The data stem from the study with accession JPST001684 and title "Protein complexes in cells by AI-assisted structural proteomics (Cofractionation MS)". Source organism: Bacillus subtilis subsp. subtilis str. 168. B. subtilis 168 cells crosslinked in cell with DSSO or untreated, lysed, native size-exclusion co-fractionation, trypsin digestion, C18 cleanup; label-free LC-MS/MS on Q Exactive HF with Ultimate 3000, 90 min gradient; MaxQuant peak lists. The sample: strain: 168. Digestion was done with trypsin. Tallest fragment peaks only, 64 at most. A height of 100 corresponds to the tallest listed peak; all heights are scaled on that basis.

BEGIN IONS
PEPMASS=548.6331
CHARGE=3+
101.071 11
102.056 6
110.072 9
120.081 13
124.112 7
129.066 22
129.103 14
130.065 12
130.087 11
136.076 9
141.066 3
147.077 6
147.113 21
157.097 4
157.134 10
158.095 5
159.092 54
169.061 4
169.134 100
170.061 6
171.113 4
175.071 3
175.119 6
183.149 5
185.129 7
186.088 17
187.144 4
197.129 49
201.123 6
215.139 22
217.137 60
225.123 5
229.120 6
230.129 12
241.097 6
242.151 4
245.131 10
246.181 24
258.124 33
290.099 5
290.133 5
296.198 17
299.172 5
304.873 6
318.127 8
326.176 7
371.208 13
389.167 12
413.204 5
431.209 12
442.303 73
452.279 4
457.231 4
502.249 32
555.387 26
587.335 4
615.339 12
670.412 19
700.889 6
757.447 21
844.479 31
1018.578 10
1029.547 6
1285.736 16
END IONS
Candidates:
- LMWALGQSSDLPVVK - 99%
Mods: none; Calculated monoisotopic mass: 1642.8753 Da; Mass error: +1.3 ppm; Explained intensity: 79%; Bonds covered: 11 of 14; Neutral mass: 1642.877 Da
Identified fragments: 101.071 is Q immonium, 129.103 is y1-18, 130.087 is y1-17, 147.077 is internal SS-28, 147.113 is y1, 157.134 is internal AL-28, 159.092 is W immonium, 169.134 is internal PV-28, 171.113 is internal LG, 175.071 is internal SS, 185.129 is internal AL, 186.088 is internal GQ, 197.129 is internal PV, 201.123 is internal DL-28, 217.137 is a2, 229.120 is internal DL, 230.129 is internal WA-28, 242.151 is internal ALG, 245.131 is b2, 246.181 is y2, 258.124 is internal WA, 290.099 is internal SSD, 290.133 is internal MW-28, 296.198 is internal PVV, 299.172 is internal LGQ, 318.127 is internal MW, 371.208 is internal WAL, 389.167 is internal MWA, 413.204 is b3-18, 431.209 is b3, 442.303 is y4, 502.249 is b4, 555.387 is y5, 587.335 is a5, 615.339 is b5, 670.412 is y6, 757.447 is y7, 844.479 is y8